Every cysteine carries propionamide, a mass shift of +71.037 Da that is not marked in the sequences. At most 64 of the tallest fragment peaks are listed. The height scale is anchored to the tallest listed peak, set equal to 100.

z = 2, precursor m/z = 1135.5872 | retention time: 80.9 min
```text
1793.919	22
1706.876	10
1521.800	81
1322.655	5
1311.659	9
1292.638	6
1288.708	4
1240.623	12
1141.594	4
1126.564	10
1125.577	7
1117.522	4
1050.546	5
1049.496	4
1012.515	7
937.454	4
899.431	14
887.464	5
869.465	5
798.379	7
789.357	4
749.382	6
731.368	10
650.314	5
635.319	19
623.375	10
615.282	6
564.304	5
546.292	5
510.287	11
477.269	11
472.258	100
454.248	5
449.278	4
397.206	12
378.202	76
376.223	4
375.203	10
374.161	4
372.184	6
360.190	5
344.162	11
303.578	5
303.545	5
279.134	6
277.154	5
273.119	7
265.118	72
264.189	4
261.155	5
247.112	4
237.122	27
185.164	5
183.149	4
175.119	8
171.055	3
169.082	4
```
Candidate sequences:
1. TYLVSGQPLADIITYYPPMK | 0.99
Modifications: none
Mass error: -4.7 ppm
Share of listed intensity explained: 80%
Backbone bonds with an ion: 13 of 19
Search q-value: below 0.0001
Source protein: Prostaglandin E synthase 2 (PTGES2, Q66LN0)
Location: 171-190
Species: Bos taurus
Precursor neutral mass: 2269.160 Da
Stretches of unproven order: T1-Y2, G6-Q7, P8-L9, D11-I12, P18-K20
Peak assignments:
237.122: a2
265.118: b2
273.119: internal SGQ
277.154: internal YL
360.190: b3-H2O
372.184: internal VSGQ
375.203: y3
376.223: internal YLV
378.202: b3
397.206: internal PLAD
449.278: a4
454.248: y4-H2O
472.258: y4
477.269: b4
510.287: internal PLADI
546.292: b5-H2O
564.304: b5
623.375: internal PLADII
635.319: y5
731.368: b7-H2O
749.382: b7
798.379: y6
899.431: y7
1012.515: y8
1240.623: y10
1311.659: y11
1521.800: y13
1706.876: y15
1793.919: y16

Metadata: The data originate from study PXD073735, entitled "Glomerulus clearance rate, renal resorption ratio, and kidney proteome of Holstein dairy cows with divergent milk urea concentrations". Species: Bos taurus. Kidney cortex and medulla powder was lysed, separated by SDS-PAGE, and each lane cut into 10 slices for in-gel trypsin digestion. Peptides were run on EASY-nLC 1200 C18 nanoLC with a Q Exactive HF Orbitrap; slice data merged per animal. The sample: strain: German Holstein; material: kidney cortex and medulla; medium: total mixed ration, 15% crude protein. Proteins were cut into peptides with trypsin. Run on Q Exactive HF.